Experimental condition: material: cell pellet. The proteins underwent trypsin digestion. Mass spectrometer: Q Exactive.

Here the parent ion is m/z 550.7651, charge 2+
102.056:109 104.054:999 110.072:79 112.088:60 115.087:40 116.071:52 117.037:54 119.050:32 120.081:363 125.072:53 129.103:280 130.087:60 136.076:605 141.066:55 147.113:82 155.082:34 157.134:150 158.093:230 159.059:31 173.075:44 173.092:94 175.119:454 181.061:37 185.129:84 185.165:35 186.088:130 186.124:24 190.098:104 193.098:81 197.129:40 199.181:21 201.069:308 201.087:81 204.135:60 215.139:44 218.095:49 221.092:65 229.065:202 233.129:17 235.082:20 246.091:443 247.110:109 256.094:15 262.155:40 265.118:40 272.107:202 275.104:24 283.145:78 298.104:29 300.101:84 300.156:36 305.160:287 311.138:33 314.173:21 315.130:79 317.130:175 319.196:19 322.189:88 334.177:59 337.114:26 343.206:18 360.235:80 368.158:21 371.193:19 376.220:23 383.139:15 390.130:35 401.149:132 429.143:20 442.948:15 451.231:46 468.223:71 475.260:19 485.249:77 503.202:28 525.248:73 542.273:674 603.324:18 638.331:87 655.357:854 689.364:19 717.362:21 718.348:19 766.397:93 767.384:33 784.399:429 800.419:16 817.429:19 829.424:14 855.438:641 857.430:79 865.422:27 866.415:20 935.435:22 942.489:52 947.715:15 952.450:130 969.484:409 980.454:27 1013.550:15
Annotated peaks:
  175.119 y1
  322.189 y2
  485.249 y3
  542.273 y4
  655.357 y5
  784.399 y6
  855.438 y7
  969.484 y8
  246.091 b2
  317.130 b3
  158.093 y1-NH3
  305.160 y2-NH3
  468.223 y3-NH3
  525.248 y4-NH3
  638.331 y5-NH3
  766.397 y6-H2O
  952.450 y8-NH3
  229.065 b2-NH3
  300.101 b3-NH3
  429.143 b4-NH3
  218.095 a2
  173.092 internal-AE-CO
  186.088 internal-NA
  193.098 internal-GY-CO
  201.087 internal-AE
  221.092 internal-GY
  283.145 internal-YF-CO
  300.156 internal-ELG
  311.138 internal-YF
  314.173 internal-AEL
  315.130 internal-NAE
  334.177 internal-LGY
  368.158 internal-GYF
  371.193 internal-AELG
  102.056 immonium E
  104.054 immonium M
  112.088 immonium R-NH3
  120.081 immonium F
  136.076 immonium Y
Sequences that fit:
* MNAELGYFR 99%
PTMs: none
Calculated mass: 1099.5121 Da
Precursor mass error: +3.3 ppm
Share of listed intensity explained: 73%
Bonds covered: 8 of 8
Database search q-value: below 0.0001
Probably mixed in: ALITEGLRGDGAILVNQDGKR (4+), giving b2 185.129, y3 360.235, y4 475.260, y5 603.324, y6 717.362